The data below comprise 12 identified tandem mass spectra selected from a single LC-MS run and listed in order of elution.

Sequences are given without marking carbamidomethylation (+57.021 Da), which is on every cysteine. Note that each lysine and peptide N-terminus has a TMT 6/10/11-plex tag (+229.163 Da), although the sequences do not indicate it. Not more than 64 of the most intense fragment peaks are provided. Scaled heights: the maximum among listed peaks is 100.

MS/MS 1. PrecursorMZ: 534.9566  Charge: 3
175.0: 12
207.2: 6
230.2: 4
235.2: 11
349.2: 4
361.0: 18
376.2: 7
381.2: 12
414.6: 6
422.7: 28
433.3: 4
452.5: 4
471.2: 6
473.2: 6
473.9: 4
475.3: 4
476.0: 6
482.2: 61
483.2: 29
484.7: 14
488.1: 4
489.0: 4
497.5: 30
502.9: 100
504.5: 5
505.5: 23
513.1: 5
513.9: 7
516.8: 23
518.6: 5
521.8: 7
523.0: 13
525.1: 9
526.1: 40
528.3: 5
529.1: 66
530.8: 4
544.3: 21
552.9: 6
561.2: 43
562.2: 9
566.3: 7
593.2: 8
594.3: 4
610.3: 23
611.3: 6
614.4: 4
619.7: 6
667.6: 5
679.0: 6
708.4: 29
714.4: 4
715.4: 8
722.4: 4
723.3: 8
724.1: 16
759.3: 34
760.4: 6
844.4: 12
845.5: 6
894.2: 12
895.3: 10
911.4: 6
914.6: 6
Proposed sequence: NAESQPHQPPLR (confidence 0.85); or something unlisted (confidence 0.15)
PTMs: only the fixed ones
Protein match: Rim1delta83-105 (rim1, Q6BCW5)
Protein positions: 72-83
Explained peaks: 175.0 (y1); 422.7 (y7²⁺); 482.2 (y4); 497.5 (b7²⁺); 526.1 (b3-H2O); 529.1 (precursor-H2O³⁺); 544.3 (b3); 561.2 (b8²⁺); 593.2 (y5-NH3); 594.3 (y5-NH3 13C); 610.3 (y5); 611.3 (y5 13C); 759.3 (b5); 760.4 (b5 13C); 844.4 (y7); 845.5 (y7 13C)

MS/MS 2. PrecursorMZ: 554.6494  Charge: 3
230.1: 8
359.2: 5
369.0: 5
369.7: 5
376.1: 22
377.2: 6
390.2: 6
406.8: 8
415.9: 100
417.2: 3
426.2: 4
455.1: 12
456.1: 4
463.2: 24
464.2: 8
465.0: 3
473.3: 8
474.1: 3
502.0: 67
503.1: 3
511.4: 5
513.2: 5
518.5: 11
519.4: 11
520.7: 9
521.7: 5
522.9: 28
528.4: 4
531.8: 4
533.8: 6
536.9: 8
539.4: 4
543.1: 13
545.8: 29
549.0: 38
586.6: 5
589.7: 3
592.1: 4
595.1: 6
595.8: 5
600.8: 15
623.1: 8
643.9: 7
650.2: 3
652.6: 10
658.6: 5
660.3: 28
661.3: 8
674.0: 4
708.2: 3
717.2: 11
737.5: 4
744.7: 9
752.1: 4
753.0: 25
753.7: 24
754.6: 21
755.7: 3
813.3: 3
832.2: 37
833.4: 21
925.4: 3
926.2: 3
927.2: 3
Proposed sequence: EGEDGDKPK (confidence 0.98)
PTMs: only the fixed ones
Protein match: Nucleolar protein 14 (Nop14, Q8R3N1)
Protein positions: 177-185
Explained peaks: 376.1 (y1); 377.2 (y1 13C); 502.0 (y5²⁺); 549.0 (precursor-H2O³⁺); 652.6 (y8²⁺); 660.3 (b4); 661.3 (b4 13C); 717.2 (b5); 832.2 (b6)

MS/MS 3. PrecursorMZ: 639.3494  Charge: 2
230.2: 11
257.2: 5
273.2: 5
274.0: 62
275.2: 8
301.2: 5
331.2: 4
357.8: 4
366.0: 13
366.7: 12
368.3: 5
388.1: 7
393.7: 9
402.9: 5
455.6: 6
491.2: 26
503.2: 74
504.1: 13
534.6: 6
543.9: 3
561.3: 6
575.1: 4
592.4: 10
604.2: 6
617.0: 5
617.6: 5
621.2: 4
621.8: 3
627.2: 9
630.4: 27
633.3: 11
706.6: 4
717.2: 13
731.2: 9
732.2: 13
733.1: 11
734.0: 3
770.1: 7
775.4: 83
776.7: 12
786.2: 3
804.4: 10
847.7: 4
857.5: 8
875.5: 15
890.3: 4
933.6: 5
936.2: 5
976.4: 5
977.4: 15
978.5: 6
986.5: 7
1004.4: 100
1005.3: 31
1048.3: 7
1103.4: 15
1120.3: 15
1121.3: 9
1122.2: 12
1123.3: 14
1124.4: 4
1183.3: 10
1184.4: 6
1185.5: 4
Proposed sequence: ASDTLSAEVR (confidence 0.99)
PTMs: only the fixed ones
Explained peaks: 257.2 (y2-NH3); 273.2 (a1); 274.0 (y2); 301.2 (b1); 388.1 (b2); 503.2 (b3); 504.1 (b3 13C); 561.3 (y5); 604.2 (b4); 630.4 (precursor-H2O²⁺); 717.2 (b5); 775.4 (y7); 786.2 (b6-H2O); 804.4 (b6); 857.5 (b7-H2O); 875.5 (b7); 890.3 (y8); 976.4 (a8); 977.4 (y9); 978.5 (y9 13C); 986.5 (b8-H2O); 1004.4 (b8); 1005.3 (b8 13C); 1103.4 (b9)

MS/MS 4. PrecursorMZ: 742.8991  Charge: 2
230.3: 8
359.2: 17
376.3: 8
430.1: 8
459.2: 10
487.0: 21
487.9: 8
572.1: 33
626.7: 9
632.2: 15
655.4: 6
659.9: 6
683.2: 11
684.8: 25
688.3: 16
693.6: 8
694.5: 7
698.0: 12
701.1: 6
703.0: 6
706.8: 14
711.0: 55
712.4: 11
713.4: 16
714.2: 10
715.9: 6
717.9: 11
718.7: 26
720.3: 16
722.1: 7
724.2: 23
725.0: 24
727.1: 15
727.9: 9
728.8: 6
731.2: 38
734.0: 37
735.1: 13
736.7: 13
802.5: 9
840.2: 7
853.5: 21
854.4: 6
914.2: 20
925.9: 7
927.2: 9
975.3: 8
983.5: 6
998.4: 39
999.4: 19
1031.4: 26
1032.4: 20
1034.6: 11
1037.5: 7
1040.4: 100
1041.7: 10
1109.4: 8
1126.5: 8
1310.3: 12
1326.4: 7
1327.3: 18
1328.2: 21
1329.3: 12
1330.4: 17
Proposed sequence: EQPVGLPSSGER (confidence 0.99)
PTMs: only the fixed ones
Protein match: RNA polymerase II subunit A C-terminal domain phosphatase (Ctdp1, Q7TSG2)
Protein positions: 894-905
Explained peaks: 359.2 (b1); 430.1 (y4-H2O); 459.2 (a2); 632.2 (y6); 655.4 (a4); 712.4 (a5); 734.0 (precursor-H2O²⁺); 802.5 (y8); 853.5 (b6); 854.4 (b6 13C); 998.4 (y10); 999.4 (y10 13C); 1037.5 (b8); 1126.5 (y11)

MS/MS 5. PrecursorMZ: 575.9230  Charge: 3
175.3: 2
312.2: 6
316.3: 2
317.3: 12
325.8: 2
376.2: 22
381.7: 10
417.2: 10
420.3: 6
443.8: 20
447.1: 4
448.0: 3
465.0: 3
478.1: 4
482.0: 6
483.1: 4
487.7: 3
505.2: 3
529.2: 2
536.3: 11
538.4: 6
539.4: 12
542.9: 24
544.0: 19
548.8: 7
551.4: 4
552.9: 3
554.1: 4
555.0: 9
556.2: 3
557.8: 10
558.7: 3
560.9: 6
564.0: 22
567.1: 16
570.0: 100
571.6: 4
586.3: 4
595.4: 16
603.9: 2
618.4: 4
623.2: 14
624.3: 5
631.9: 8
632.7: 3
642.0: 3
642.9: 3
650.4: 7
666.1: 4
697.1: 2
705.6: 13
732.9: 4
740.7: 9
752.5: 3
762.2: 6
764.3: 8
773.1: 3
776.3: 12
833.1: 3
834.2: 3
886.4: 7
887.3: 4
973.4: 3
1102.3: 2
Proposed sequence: DCEQAENWM[Oxidation]AAR (confidence 0.99)
PTMs: oxidation on M9
Explained peaks: 175.3 (y1); 317.3 (y3); 381.7 (b4²⁺); 417.2 (b5²⁺); 505.2 (b2); 570.0 (precursor-H2O³⁺); 623.2 (b8-H2O²⁺ or b8-NH3²⁺); 631.9 (b8²⁺); 650.4 (y5); 705.6 (b9²⁺); 740.7 (b10²⁺); 762.2 (b4); 764.3 (y6); 776.3 (b11²⁺)

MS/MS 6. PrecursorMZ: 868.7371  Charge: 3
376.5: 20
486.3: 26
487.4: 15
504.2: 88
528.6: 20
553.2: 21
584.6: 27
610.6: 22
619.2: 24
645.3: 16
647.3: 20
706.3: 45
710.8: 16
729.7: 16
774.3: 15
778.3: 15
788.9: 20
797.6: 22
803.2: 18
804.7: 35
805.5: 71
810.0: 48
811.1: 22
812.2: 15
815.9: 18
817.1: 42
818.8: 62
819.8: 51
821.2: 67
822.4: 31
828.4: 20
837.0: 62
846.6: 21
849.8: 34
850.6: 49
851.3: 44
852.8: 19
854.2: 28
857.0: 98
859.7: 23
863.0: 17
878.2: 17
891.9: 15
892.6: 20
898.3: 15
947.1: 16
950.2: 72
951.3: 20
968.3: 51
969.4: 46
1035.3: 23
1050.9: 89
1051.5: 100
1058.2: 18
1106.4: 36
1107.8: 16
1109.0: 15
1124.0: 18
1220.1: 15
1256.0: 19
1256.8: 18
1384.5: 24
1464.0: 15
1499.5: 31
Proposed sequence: CVSAYSGTEAEDHFDSDQK (confidence 0.99)
PTMs: only the fixed ones
Protein match: Hormone-sensitive lipase (Lipe, P54310)
Protein positions: 481-499
Explained peaks: 486.3 (y2-H2O); 504.2 (y2); 553.2 (y7²⁺); 610.6 (y8²⁺); 619.2 (y3); 647.3 (b4); 706.3 (y4); 710.8 (y10²⁺); 803.2 (y5-H2O); 818.8 (b13²⁺); 821.2 (y5); 822.4 (y5 13C); 854.2 (y13²⁺); 863.0 (precursor-H2O³⁺); 892.6 (b14²⁺); 898.3 (y14²⁺); 950.2 (b15²⁺); 968.3 (y6); 1050.9 (b17²⁺); 1058.2 (y17²⁺); 1107.8 (y18²⁺); 1384.5 (b11); 1499.5 (b12)

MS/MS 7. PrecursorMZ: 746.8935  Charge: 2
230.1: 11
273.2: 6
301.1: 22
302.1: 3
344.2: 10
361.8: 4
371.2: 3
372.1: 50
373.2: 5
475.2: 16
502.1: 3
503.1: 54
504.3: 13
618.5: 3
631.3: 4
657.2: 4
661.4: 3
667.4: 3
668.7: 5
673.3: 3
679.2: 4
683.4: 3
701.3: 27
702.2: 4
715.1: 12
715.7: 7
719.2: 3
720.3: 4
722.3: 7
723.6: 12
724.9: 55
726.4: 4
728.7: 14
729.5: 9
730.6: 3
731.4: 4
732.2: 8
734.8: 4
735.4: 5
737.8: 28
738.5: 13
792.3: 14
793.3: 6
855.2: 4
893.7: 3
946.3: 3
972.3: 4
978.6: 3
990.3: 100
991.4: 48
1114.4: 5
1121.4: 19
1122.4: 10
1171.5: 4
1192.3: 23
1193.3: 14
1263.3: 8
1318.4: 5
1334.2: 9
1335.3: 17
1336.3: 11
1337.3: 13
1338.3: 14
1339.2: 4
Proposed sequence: AAMPTPGSTAGFR (confidence 0.99)
PTMs: only the fixed ones
Protein match: Conserved oligomeric Golgi complex subunit 5 (Cog5, Q8C0L8)
Protein positions: 284-296
Explained peaks: 273.2 (a1); 301.1 (b1); 344.2 (a2); 372.1 (b2); 373.2 (b2 13C); 475.2 (a3); 503.1 (b3); 504.3 (b3 13C); 673.3 (a5); 701.3 (b5); 702.2 (b5 13C); 737.8 (precursor-H2O²⁺); 738.5 (precursor-NH3²⁺); 792.3 (y8); 793.3 (y8 13C); 855.2 (b7); 972.3 (y10-H2O); 990.3 (y10); 991.4 (y10 13C); 1114.4 (b10); 1121.4 (y11); 1122.4 (y11 13C); 1171.5 (b11); 1192.3 (y12); 1193.3 (y12 13C); 1318.4 (b12)

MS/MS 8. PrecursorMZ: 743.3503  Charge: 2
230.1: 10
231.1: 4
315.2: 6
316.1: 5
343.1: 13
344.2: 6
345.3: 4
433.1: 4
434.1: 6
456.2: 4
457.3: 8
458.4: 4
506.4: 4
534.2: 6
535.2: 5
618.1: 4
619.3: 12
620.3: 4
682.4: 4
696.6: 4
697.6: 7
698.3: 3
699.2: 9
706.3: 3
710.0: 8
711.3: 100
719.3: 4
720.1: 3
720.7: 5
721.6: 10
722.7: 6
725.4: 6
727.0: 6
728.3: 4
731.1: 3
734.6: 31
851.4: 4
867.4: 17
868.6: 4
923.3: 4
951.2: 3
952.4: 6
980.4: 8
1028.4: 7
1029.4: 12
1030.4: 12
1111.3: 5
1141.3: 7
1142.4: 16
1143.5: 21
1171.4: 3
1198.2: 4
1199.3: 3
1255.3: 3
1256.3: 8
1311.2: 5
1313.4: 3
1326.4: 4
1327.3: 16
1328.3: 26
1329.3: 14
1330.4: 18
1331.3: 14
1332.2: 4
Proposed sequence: GCCMEIMSLR (confidence 0.90)
PTMs: only the fixed ones
Explained peaks: 506.4 (y4); 619.3 (y5); 620.3 (y5 13C); 734.6 (precursor-H2O²⁺); 867.4 (b5); 952.4 (a6); 980.4 (b6); 1111.3 (b7)

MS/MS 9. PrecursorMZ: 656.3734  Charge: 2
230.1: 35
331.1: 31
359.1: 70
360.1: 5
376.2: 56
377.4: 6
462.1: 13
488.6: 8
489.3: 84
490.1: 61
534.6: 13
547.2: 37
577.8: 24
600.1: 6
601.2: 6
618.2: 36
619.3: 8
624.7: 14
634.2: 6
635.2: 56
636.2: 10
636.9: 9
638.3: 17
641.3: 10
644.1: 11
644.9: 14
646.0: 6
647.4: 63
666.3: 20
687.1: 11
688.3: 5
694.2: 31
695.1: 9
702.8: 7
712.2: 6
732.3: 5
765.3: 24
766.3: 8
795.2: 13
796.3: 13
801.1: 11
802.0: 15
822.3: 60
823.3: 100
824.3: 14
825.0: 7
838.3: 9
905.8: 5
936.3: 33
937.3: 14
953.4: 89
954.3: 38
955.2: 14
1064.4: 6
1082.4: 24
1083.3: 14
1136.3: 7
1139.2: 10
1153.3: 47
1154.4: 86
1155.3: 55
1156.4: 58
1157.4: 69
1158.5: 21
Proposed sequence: EMGFELK (confidence 0.99)
PTMs: only the fixed ones
Explained peaks: 331.1 (a1); 359.1 (b1); 360.1 (b1 13C); 376.2 (y1); 377.4 (y1 13C); 462.1 (a2); 489.3 (y2); 547.2 (b3); 601.2 (y3-NH3); 618.2 (y3); 619.3 (y3 13C); 647.4 (precursor-H2O²⁺); 666.3 (a4); 694.2 (b4); 695.1 (b4 13C); 765.3 (y4); 766.3 (y4 13C); 822.3 (y5); 823.3 (b5); 824.3 (b5 13C); 936.3 (b6); 937.3 (b6 13C); 953.4 (y6); 954.3 (y6 13C)

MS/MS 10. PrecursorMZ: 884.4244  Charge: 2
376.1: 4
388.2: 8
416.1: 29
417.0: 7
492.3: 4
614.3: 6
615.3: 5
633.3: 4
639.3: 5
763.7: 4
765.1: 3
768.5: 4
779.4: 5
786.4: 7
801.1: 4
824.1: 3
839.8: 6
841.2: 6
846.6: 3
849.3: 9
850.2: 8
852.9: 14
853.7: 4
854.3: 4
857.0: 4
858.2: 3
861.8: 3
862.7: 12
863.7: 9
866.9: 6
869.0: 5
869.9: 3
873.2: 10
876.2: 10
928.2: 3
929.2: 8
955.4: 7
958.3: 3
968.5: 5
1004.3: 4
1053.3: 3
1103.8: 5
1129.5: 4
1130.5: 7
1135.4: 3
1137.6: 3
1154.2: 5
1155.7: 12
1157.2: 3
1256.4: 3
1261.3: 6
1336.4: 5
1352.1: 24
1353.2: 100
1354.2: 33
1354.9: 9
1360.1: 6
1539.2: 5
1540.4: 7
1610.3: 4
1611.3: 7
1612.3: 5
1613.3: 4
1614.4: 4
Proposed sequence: WPTPECEMVAYR (confidence 0.90)
PTMs: only the fixed ones
Explained peaks: 388.2 (a1); 416.1 (b1); 417.0 (b1 13C); 614.3 (b3); 639.3 (y5); 768.5 (y6); 1129.5 (b7); 1137.6 (y9-NH3)

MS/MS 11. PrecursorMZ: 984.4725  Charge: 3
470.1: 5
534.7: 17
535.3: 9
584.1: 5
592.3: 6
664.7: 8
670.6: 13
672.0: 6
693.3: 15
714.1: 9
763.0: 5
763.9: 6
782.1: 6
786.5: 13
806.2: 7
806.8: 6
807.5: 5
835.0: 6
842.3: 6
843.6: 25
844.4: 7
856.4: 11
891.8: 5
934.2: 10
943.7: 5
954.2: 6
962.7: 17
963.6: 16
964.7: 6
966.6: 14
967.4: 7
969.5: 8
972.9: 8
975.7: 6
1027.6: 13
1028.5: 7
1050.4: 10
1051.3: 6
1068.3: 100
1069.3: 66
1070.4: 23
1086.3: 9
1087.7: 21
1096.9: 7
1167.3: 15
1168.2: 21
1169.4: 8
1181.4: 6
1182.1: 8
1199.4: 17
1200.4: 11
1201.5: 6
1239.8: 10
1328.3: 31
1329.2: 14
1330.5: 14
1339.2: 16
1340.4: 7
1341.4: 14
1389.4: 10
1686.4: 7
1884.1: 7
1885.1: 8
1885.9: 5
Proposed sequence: AQTYYETLEQNDVVPEENWHTR (confidence 0.90)
PTMs: only the fixed ones
Protein match: DENN domain-containing protein 5A (Dennd5a, Q6PAL8)
Protein positions: 1173-1194
Explained peaks: 534.7 (y8²⁺); 584.1 (y9²⁺); 693.3 (b4); 842.3 (y6); 843.6 (b12²⁺); 856.4 (b5); 954.2 (y7-NH3); 1050.4 (y8-H2O); 1068.3 (y8); 1069.3 (y8 13C); 1086.3 (b7); 1167.3 (y9); 1181.4 (b8-H2O); 1199.4 (b8); 1200.4 (b8 13C); 1328.3 (b9); 1329.2 (b9 13C); 1389.4 (b21²⁺)

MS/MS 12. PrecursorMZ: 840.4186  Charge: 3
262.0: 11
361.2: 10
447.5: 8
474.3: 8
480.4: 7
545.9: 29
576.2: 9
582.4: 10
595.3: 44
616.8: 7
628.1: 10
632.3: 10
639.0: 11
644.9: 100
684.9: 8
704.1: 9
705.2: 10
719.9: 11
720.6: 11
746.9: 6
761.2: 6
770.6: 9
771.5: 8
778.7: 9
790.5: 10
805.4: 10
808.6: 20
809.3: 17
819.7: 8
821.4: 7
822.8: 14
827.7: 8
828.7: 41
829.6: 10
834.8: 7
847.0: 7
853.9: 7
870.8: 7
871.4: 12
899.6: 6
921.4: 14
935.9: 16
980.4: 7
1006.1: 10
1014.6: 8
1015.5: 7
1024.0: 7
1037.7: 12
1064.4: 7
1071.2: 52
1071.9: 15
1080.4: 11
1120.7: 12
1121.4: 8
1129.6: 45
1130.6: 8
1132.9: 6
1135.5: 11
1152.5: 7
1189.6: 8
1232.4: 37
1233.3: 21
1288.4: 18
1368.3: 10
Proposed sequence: TQDAGTYQCIATNSFGTIVSR (confidence 0.90)
PTMs: only the fixed ones
Protein match: Contactin-4 (Cntn4, Q69Z26)
Protein positions: 92-112
Explained peaks: 262.0 (y2); 361.2 (y3); 474.3 (y4); 632.3 (y6); 719.9 (b11²⁺); 770.6 (b12²⁺); 827.7 (b13²⁺); 834.8 (precursor-H2O³⁺); 980.4 (y9); 1014.6 (b17-H2O²⁺); 1071.2 (b18-H2O²⁺); 1080.4 (b18²⁺); 1120.7 (b19-H2O²⁺); 1129.6 (b19²⁺); 1135.5 (y11-NH3); 1152.5 (y11)

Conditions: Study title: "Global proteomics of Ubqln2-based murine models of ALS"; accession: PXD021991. Organisms in this study: Homo sapiens and Mus musculus. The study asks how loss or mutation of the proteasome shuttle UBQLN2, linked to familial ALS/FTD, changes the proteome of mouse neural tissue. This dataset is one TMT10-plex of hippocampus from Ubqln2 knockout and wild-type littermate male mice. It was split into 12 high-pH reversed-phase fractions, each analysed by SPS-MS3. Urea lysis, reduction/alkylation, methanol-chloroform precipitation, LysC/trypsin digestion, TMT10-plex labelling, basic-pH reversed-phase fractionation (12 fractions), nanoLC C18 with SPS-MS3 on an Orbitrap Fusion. Conditions of this sample: material: hippocampus; tmt channels: Ubqln2 knockout and wild type littermates mixed; method: TMT10-plex SPS-MS3, Orbitrap Fusion; fraction: 7. Digestion protease: trypsin. MS/MS fragmentation: CID. Expect fragment mass errors of up to 0.5 m/z.